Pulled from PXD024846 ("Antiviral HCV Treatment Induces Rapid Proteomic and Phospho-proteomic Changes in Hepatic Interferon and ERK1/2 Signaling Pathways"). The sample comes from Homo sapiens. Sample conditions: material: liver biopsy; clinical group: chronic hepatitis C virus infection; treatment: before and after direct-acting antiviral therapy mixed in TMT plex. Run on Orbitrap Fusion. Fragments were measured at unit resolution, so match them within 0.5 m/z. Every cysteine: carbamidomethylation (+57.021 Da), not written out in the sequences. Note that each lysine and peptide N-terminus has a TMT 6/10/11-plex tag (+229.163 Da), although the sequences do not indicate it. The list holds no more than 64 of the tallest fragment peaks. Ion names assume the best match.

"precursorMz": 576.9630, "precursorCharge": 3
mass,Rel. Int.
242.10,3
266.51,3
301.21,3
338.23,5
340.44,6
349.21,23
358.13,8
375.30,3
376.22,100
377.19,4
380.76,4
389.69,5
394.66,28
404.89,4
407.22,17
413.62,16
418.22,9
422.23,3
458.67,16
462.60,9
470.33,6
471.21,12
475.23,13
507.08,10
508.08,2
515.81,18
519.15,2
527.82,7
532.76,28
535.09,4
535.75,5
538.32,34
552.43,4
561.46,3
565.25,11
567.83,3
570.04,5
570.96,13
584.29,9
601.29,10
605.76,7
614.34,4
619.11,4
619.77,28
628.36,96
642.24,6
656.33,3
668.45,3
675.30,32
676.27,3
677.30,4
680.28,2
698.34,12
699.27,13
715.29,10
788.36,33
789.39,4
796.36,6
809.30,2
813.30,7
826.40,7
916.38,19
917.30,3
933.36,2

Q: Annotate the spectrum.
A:
376.22: y1
475.23: y2
642.24: y3
699.27: y4
813.30: y5
407.22: y5++
471.21: y6++
527.82: y7++
656.33: y9++
418.22: b2
675.30: b4
788.36: b5
394.66: b5++
916.38: b6
458.67: b6++
515.81: b7++
677.30: b10++
601.29: y4-H3PO4
301.21: y4-H3PO4++
715.29: y5-H3PO4
796.36: y5-NH3
422.23: y6-H3PO4++
358.13: y5-H3PO4++ or y1-H2O
570.96: precursor-H2O+++
377.19: y1 isotope
676.27: b4 isotope
789.39: b5 isotope
917.30: b6 isotope

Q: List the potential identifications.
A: STPCIQNGS[Phospho]VK (prob. 99%)

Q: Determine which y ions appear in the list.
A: y1, y2, y3, y4, y5, y6, y7 and y9.